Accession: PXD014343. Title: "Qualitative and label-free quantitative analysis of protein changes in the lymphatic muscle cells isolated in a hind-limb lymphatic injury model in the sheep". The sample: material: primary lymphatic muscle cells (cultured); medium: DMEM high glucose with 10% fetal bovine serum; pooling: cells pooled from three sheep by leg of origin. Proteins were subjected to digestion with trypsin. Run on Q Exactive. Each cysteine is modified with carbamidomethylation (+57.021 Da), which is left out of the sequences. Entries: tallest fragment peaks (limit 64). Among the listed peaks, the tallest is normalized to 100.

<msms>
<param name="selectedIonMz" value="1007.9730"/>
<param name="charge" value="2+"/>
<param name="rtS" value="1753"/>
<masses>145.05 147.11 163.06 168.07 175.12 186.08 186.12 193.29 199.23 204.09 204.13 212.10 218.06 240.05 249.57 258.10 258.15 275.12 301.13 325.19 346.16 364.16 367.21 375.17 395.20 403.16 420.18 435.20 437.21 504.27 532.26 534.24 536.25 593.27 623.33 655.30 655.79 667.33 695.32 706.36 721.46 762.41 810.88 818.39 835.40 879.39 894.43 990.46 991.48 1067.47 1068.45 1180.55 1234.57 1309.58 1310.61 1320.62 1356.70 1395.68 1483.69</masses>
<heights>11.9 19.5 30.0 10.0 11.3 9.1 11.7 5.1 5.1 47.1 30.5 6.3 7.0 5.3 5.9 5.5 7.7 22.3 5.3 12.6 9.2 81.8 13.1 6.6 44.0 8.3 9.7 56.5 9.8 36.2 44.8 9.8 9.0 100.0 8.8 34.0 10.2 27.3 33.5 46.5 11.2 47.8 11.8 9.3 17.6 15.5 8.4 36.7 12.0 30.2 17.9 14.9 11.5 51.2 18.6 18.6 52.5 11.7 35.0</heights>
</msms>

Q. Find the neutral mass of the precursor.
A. Computed: 2013.931 Da. Method: (m/z − 1.00728) × 2.

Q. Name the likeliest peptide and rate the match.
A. TGVHHYSGNNIELGTACGK (confidence 99%)

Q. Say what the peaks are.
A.
y1	147.11
y2-H2O	186.12
y2	204.13
internal CG	218.06
b3	258.15
internal HH	275.12
internal HY	301.13
y3-H2O	346.16
y3	364.16
a4	367.21
b4	395.20
y4	435.20
a5	504.27
b5	532.26
b10++	534.24
y5	536.25
y6	593.27
b12++	655.30
a6	667.33
b6	695.32
y7	706.36
y15++	810.88
y8	835.40
y16++	879.39
b10	1067.47
b11	1180.55
b12	1309.58
y13	1320.62
y14	1483.69

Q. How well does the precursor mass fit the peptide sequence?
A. Using the theoretical m/z of 1007.9736, one obtains an error of -0.6 ppm.

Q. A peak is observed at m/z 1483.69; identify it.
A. m/z 1483.69 corresponds to y14, i.e. the last 14 residues (YSGNNIELGTACGK), charge 1+.